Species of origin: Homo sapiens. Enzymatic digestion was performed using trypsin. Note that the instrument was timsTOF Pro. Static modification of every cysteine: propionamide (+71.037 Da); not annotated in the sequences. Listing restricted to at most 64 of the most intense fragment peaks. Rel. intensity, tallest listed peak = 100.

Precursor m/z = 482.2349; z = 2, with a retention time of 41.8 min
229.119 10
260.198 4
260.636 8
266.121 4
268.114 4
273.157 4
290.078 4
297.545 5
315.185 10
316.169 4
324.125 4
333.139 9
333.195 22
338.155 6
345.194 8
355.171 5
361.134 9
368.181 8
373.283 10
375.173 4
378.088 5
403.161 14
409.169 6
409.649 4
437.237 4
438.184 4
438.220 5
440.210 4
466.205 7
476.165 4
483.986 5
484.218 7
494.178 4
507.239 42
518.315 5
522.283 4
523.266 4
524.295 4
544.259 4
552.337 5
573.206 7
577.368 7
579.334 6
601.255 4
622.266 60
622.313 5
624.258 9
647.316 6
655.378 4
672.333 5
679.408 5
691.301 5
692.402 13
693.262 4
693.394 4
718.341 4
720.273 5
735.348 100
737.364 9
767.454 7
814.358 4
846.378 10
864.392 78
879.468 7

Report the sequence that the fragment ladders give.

Precursor neutral mass is 962.455 Da (m/z 482.2349, charge state 2+).

y series | from C-terminus | start H2O + H+ (19.018):
y2 333.195: +314.177 = a gap that fits K + W (order open)
y3 507.239: +174.044 = C(+71.04)
y4 622.266: +115.027 = D
y5 735.348: +113.082 = L/I
y6 864.392: +129.044 = E
Beyond the last y ion, up to the whole peptide (MH+): 99.07 = V

The steps fix VELDC<314.177>, where a mass stands for residues that they leave open. Leu and Ile weigh the same, so both are written L.

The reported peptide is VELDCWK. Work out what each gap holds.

- WK: calculated 314.174, observed 314.177
Whole peptide: calculated 962.453 Da, measured 962.455.

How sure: confident, 99%
Fragment ions: 229.119 is b2, 316.169 is y2-NH3, 333.139 is int. CW-CO, 333.195 is y2, 361.134 is int. CW, 368.181 is y5++, 507.239 is y3, 622.266 is y4, 735.348 is y5, 846.378 is y6-H2O, 864.392 is y6